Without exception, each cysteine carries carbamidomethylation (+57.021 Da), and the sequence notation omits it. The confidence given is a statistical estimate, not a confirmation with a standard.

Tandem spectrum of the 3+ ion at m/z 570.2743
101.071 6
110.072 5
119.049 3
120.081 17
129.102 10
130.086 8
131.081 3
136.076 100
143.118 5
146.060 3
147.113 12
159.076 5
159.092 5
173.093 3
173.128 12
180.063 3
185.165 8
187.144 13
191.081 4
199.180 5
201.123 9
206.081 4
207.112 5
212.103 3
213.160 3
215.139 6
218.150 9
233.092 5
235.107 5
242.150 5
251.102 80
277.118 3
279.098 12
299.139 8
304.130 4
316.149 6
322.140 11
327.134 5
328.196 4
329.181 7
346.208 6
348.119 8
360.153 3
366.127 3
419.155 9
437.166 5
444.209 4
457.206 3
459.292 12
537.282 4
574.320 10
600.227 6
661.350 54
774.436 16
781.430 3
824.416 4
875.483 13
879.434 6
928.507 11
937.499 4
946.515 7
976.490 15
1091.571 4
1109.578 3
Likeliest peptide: DYSAYYATISDLQAK
Probability: 0.99
Share of listed intensity explained: 80%
Backbone bonds with an ion: 13 of 14
Precursor neutral mass: 1707.801 Da
Residues whose order the peaks leave open: D1-Y2
Ion assignments:
* 101.071 = imm Q
* 129.102 = y1-H2O
* 130.086 = y1-NH3
* 131.081 = SA-CO internal
* 136.076 = imm Y
* 147.113 = y1
* 159.076 = SA internal
* 173.093 = AT internal
* 187.144 = TI-CO internal
* 201.123 = y2-NH3
* 207.112 = AY-CO internal
* 215.139 = TI internal
* 218.150 = y2
* 235.107 = AY internal
* 242.150 = LQ internal
* 251.102 = a2
* 279.098 = b2
* 299.139 = YY-CO internal
* 304.130 = YSA-H2O internal
* 316.149 = ISD internal
* 322.140 = YSA internal
* 327.134 = YY internal
* 328.196 = y3-H2O
* 329.181 = y3-NH3
* 346.208 = y3
* 348.119 = b3-H2O
* 366.127 = b3
* 419.155 = b4-H2O
* 437.166 = b4
* 444.209 = SDLQ internal
* 459.292 = y4
* 574.320 = y5
* 600.227 = b5
* 661.350 = y6
* 774.436 = y7
* 875.483 = y8
* 928.507 = y9-H2O
* 946.515 = y9
* 1091.571 = y10-H2O
* 1109.578 = y10

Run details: Sample from Danio rerio. 25 larval heads lysed in LYSE buffer with beads and sonication; iST kit (PreOmics) digestion; C18 nano-LC (Ultimate 3000 RSLCnano) on Q Exactive, HCD; MaxQuant label-free quantification. Conditions of this sample: material: larval heads. The digestion used trypsin. Data acquired on Q Exactive. These are deconvoluted peaks, so an ion of higher charge, the precursor included, can appear at its 1+ m/z.